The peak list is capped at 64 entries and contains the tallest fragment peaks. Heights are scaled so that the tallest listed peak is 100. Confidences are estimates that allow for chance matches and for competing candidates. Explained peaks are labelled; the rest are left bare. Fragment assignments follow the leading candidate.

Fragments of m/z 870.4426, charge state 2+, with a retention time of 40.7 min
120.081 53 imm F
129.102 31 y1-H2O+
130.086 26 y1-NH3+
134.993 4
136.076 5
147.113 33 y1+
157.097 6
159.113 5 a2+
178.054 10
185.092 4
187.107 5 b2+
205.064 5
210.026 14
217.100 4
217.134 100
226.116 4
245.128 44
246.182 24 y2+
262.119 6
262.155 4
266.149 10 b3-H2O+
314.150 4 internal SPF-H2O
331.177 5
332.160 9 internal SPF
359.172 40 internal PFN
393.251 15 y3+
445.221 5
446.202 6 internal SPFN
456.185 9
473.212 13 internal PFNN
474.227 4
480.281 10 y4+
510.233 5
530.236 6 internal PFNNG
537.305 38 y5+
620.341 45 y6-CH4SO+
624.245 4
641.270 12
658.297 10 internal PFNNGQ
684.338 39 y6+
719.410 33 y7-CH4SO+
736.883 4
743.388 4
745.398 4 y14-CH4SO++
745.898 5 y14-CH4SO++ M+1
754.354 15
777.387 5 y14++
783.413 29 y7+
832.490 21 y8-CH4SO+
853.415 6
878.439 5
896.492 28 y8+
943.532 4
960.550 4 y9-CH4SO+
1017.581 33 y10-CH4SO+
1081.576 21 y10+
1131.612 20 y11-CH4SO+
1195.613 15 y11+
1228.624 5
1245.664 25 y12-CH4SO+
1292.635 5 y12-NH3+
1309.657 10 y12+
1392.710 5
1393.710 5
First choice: VSPFNNGQLVM[Oxidation]GSFVK
Match confidence: firm, 99%
Modifications: oxidation on M11
Calculated monoisotopic mass: 1738.8712 Da
Error: -0.3 ppm
Intensity explained: 69%
Bonds covered: 12 of 15
Protein match: Testis anion transporter 1 (SLC26A8, Q96RN1)
Residues: 164-179
Species: Homo sapiens
Observed mass: 1738.871 Da
Stretches of unproven order: V1-S2, P3-F4, G7-Q8

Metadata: The sample was prepared from Homo sapiens. Sample conditions: material: ejaculated spermatozoa. Digestion enzyme: trypsin. Method used for fragmentation: HCD.